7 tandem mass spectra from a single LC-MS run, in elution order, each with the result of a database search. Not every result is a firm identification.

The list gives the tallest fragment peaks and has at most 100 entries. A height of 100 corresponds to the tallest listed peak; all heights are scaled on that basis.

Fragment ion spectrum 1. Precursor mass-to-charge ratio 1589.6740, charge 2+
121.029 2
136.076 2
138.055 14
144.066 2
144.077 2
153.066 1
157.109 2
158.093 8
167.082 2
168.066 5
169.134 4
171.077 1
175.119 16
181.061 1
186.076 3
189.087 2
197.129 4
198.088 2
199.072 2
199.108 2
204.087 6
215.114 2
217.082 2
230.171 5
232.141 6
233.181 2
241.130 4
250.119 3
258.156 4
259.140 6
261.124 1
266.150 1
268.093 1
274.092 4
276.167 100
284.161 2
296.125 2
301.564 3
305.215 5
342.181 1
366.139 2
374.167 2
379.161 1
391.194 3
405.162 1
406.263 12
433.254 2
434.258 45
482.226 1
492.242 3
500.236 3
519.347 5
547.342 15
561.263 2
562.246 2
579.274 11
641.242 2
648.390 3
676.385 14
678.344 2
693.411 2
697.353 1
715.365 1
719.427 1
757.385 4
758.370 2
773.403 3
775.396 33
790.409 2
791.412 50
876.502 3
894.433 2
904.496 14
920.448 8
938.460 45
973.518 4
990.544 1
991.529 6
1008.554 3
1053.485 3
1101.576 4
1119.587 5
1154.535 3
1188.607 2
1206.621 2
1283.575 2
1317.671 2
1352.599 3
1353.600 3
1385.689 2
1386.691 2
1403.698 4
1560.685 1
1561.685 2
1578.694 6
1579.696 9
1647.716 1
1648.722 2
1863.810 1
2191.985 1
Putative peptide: (tmtpro)-EIEDLSQSQS(ph)PES(ph)ETDYPVSTDTR at M+1
Posterior probability: 98%
Monoisotopic mass: 3176.3284 Da | Observed mass: 3177.333 Da (M+1 peak) | Order taken from the database: Q9-S13
Peak identities:
ion	m/z
Imm-Y	136.076
y1-H2O	157.109
y1-NH3	158.093
int(PV-CO)	169.134
int(ST-H2O)	171.077
y1	175.119
int(ST)	189.087
int(PV)	197.129
int(TD-H2O)	199.072
int(TD)	217.082
y2-H2O	258.156
y2-NH3	259.140
int(YP)	261.124
int(PVS-H2O)	266.150
y2	276.167
int(PVS)	284.161
tag ion	305.215
y3-NH3	374.167
y3	391.194
int(STDT)	405.162
a1	406.263
b1	434.258
y4	492.242
int(PVSTD)	500.236
a2	519.347
b2	547.342
y5-H2O	561.263
y5-NH3	562.246
y5	579.274
a3	648.390
b3	676.385
y6	678.344
y7-H2O	757.385
y7-NH3	758.370
b4-H2O	773.403
y7	775.396
b4	791.412
a5	876.502
b5	904.496
y8-H2O	920.448
y8	938.460
b6-H2O	973.518
b6	991.529
y9	1053.485
b7-H2O	1101.576
b7	1119.587
y10	1154.535
b8-H2O	1188.607
b8	1206.621
y11	1283.575
y12-H3PO4	1352.599
y12-H3PO4 isotope	1353.600
b10-H3PO4	1403.698
y14-H3PO4	1578.694
y14-H3PO4 isotope	1579.696

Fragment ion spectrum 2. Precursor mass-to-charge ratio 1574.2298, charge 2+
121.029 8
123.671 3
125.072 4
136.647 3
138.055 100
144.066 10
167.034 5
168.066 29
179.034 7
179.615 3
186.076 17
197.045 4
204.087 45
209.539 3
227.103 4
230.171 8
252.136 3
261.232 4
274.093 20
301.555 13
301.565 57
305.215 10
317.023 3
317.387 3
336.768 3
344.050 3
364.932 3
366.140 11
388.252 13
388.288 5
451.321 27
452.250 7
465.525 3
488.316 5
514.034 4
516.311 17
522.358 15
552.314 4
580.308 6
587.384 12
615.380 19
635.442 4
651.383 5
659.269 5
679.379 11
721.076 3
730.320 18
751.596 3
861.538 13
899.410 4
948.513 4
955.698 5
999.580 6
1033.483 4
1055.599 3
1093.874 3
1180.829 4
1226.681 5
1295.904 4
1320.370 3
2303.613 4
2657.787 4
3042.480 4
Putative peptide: (tmtpro)-M(ox)QVPTAEEMSSLT(ph)PESS(ph)PELAK(tmtpro) at M+1
Posterior probability: 30%
Alternatives: (tmtpro)-M(ox)QVPTAEEMSS(ph)LTPESS(ph)PELAK(tmtpro) at M+1 [20%]; (tmtpro)-M(ox)QVPTAEEMS(ph)SLTPESS(ph)PELAK(tmtpro) at M+1 [15%]; (tmtpro)-M(ox)QVPTAEEMSSLTPES(ph)S(ph)PELAK(tmtpro) at M+1 [10%]
Observed mass: 3146.445 Da (M+1 peak)
Peak identities, assuming the first:
ion	m/z
tag ion	305.215
y1	451.321
b1	452.250
b2-CH4SO	516.311
y2	522.358
a2	552.314
b2	580.308
b3-CH4SO	615.380
y3	635.442
a3	651.383
b3	679.379
y5	861.538
b6	948.513

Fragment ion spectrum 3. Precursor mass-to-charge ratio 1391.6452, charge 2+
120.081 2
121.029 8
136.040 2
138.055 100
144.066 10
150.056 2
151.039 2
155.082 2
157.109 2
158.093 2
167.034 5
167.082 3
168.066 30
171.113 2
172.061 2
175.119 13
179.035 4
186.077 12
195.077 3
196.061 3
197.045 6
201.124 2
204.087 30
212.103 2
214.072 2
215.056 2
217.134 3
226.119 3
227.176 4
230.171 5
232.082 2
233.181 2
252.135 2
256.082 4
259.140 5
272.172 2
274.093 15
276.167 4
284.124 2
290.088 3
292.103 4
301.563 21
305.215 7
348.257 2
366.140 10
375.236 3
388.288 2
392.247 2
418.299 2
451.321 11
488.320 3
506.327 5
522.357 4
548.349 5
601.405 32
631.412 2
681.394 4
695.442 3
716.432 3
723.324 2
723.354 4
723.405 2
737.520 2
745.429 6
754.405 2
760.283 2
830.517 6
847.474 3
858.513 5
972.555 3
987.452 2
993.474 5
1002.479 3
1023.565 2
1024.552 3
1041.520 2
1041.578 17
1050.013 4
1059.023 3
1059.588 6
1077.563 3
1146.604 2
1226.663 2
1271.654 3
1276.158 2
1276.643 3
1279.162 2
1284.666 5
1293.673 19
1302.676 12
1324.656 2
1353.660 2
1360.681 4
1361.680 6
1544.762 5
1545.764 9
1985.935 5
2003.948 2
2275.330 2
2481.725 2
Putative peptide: (tmtpro)-SRQS(ph)LNSPS(ph)PGETEMDLLVTR at M+1
Posterior probability: 55%
Alternatives: (tmtpro)-SRQS(ph)LNS(ph)PSPGETEMDLLVTR at M+1 [40%]
Observed mass: 2781.276 Da (M+1 peak)
Peak identities, assuming the first:
ion	m/z
y1-H2O	157.109
y1-NH3	158.093
y1	175.119
y2-NH3	259.140
y2	276.167
tag ion	305.215
y3	375.236
b1	392.247
y4	488.320
b2	548.349
y5	601.405
y6	716.432
b4-H3PO4	745.429
y7	847.474
b5-H3PO4	858.513
b6-H3PO4	972.555
b7-H3PO4	1059.588
y9	1077.563
y12	1360.681
y12 isotope	1361.680

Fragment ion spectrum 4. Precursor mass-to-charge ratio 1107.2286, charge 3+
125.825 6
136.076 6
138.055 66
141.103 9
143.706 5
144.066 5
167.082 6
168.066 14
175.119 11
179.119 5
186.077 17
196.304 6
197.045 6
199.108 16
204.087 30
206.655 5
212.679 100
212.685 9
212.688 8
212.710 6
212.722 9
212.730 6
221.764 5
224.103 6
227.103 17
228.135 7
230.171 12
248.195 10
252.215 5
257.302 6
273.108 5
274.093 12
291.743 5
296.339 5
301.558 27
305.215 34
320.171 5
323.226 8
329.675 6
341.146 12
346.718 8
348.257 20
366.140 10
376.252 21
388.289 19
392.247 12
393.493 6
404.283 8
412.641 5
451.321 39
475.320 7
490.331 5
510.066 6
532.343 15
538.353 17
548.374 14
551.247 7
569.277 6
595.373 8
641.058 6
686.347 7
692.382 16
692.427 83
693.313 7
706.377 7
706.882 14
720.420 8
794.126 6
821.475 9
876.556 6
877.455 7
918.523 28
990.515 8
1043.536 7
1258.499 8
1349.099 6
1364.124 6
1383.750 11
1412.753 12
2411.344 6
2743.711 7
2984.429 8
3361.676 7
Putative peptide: (tmtpro)-AVGS(ph)M(ox)PTAGSAGSVPENLNLFPEPGSK(tmtpro) at M+1
Posterior probability: 45%
Alternatives: (tmtpro)-AVGSM(ox)PT(ph)AGSAGSVPENLNLFPEPGSK(tmtpro) at M+1 [20%]; (tmtpro)-AVGSM(ox)PTAGS(ph)AGSVPENLNLFPEPGSK(tmtpro) at M+1 [15%]; (tmtpro)-AVGSM(ox)PTAGSAGS(ph)VPENLNLFPEPGSK(tmtpro) at M+1 [5%]
Observed mass: 3318.664 Da (M+1 peak)
Peak identities, assuming the first:
ion	m/z
tag ion	305.215
int(PEN)	341.146
y4++	346.718
a1	348.257
b1	376.252
y1	451.321
b2	475.320
b3	532.343
y2	538.353
y3	595.373
y4	692.427
y5	821.475
y6	918.523

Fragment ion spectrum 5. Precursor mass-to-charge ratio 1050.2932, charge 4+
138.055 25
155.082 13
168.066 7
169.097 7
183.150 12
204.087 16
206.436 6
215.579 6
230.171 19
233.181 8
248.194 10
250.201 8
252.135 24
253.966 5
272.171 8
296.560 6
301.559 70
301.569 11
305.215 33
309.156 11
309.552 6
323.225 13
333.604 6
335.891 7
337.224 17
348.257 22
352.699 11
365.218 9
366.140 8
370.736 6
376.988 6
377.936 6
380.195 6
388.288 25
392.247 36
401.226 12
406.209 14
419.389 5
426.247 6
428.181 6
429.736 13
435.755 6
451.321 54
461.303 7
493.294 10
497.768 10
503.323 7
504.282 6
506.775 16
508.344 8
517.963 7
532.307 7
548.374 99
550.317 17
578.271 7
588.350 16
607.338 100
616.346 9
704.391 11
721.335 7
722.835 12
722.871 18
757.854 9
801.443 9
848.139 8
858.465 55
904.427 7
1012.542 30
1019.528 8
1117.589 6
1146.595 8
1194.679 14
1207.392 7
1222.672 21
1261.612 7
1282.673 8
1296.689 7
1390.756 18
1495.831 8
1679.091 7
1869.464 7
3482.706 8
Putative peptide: (tmtpro)-STGGPPGPGPLPGPQGLS(ph)S(ph)SSGSRELLGAELRTSPK(tmtpro) at M+1
Posterior probability: 5%
Alternatives: (tmtpro)-STGGPPGPGPLPGPQGLSS(ph)S(ph)SGSRELLGAELRTSPK(tmtpro) at M+1 [5%]; (tmtpro)-STGGPPGPGPLPGPQGLS(ph)SS(ph)SGSRELLGAELRTSPK(tmtpro) at M+1 [5%]; (tmtpro)-STGGPPGPGPLPGPQGLSSSSGS(ph)RELLGAELRTS(ph)PK(tmtpro) at M+1 [5%]
Observed mass: 4197.144 Da (M+1 peak)
Peak identities, assuming the first:
ion	m/z
int(GPP)	252.135
tag ion	305.215
int(GGPP)	309.156
int(PGPL)	365.218
int(PGPQ)	380.195
b1	392.247
int(PPGPG)	406.209
y1	451.321
b2	493.294
y6++	503.323
b3-H2O	532.307
y2	548.374
b3	550.317
b4	607.338
b5	704.391
b6	801.443
b7	858.465
b9	1012.542
a11	1194.679
b11	1222.672
y20-NH3++	1261.612

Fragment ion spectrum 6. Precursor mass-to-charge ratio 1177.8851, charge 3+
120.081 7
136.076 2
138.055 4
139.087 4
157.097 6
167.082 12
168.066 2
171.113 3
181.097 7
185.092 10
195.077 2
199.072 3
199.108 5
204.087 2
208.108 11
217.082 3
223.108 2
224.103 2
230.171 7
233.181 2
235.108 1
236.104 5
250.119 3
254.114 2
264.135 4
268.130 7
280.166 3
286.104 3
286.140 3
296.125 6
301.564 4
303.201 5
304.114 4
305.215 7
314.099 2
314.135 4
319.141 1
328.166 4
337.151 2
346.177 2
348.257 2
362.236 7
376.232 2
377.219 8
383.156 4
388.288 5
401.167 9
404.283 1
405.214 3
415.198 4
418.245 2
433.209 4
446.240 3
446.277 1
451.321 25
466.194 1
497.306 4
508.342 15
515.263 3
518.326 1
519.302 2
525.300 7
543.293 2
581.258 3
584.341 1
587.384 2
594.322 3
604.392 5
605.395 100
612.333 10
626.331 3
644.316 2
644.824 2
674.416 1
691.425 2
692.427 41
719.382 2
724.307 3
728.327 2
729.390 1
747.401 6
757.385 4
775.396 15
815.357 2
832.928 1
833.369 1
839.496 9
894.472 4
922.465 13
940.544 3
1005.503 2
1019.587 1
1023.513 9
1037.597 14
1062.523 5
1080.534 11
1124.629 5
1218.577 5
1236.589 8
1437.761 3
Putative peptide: (tmtpro)-GYSYFTGSS(ph)PPLS(ph)PSTPSESPTFSPGK(tmtpro) at M+1
Posterior probability: 45%
Alternatives: (tmtpro)-GYSYFTGSS(ph)PPLSPST(ph)PSESPTFSPGK(tmtpro) at M+1 [20%]; (tmtpro)-GYSYFTGS(ph)SPPLS(ph)PSTPSESPTFSPGK(tmtpro) at M+1 [10%]; (tmtpro)-GYSYFTGSS(ph)PPLSPS(ph)TPSESPTFSPGK(tmtpro) at M+1 [5%]
Observed mass: 3530.633 Da (M+1 peak)
Peak identities, assuming the first:
ion	m/z
Imm-F	120.081
Imm-Y	136.076
int(PS-CO)	157.097
int(PS-H2O)	167.082
int(TP-CO)	171.113
int(TP-H2O)	181.097
int(PS)	185.092
int(SE-H2O)	199.072
int(TP)	199.108
int(SE)	217.082
int(FS)	235.108
int(PST-H2O)	268.130
int(SES-H2O)	286.104
int(PST)	286.140
int(PSE-H2O)	296.125
y3++	303.201
int(SES)	304.114
tag ion	305.215
int(PSE)	314.135
int(PTF-H2O)	328.166
int(PTF)	346.177
b1	362.236
int(PSES)	401.167
int(SPTF)	433.209
y1	451.321
a2	497.306
y2	508.342
y7++	519.302
b2	525.300
a3	584.341
y3-H2O	587.384
b3-H2O	594.322
y3	605.395
b3	612.333
y4-H2O	674.416
y4	692.427
y11++	719.382
a4	747.401
b4-H2O	757.385
b4	775.396
y5	839.496
a5	894.472
b5	922.465
y6	940.544
b6-H2O	1005.503
y7-H2O	1019.587
b6	1023.513
y7	1037.597
b7-H2O	1062.523
b7	1080.534
y8	1124.629
b9-H3PO4	1236.589
y11	1437.761

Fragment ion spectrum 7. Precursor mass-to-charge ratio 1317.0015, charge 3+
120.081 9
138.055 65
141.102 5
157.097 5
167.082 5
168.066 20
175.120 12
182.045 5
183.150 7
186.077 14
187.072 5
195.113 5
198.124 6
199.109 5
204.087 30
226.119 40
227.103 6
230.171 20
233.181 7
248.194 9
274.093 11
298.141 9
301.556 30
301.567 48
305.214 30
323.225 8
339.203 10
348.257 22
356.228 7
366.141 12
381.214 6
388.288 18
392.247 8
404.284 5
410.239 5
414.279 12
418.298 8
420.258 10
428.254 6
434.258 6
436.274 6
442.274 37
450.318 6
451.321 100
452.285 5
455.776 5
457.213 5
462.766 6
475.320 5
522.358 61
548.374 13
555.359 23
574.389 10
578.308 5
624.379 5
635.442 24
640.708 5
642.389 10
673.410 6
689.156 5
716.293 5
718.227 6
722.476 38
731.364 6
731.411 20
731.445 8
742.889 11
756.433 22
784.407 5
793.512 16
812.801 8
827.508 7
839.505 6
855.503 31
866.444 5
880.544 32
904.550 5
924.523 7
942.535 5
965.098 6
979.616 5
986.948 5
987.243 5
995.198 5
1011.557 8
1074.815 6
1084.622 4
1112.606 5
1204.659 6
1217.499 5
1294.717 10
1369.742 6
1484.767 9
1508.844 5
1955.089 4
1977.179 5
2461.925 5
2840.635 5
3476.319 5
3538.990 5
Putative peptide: (tmtpro)-HLSNVSSTGS(ph)IDM(ox)VDSPQLATLADEVSASLAK(tmtpro) at M+1
Posterior probability: 35%
Alternatives: (tmtpro)-HLSNVSS(ph)TGSIDM(ox)VDSPQLATLADEVSASLAK(tmtpro) at M+1 [20%]; (tmtpro)-HLSNVSST(ph)GSIDM(ox)VDSPQLATLADEVSASLAK(tmtpro) at M+1 [15%]; (tmtpro)-HLSNVS(ph)STGSIDM(ox)VDSPQLATLADEVSASLAK(tmtpro) at M+1 [15%]
Observed mass: 3947.983 Da (M+1 peak)
Peak identities, assuming the first:
ion	m/z
tag ion	305.214
int(PQL)	339.203
int(PQLA)	410.239
a1	414.279
b5++	428.254
b1	442.274
y1	451.321
b6-H2O++	462.766
y2	522.358
b2	555.359
b3-H2O	624.379
y3	635.442
b3	642.389
y4	722.476
b12-H3PO4++	742.889
b4	756.433
y5	793.512
a5	827.508
b5	855.503
y6	880.544
b6-H2O	924.523
b6	942.535
y7	979.616
b7-H2O	1011.557
b8-H2O	1112.606
y10	1294.717
b11-H3PO4	1369.742
b12-H3PO4	1484.767
y12	1508.844

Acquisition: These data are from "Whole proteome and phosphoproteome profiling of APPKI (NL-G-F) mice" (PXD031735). Sample: Mus musculus. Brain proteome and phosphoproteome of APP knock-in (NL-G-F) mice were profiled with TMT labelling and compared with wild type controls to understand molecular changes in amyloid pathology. Sample conditions: material: brain. The digesting enzyme was trypsin. Fragmentation was carried out by HCD, with Q Exactive HF as the instrument.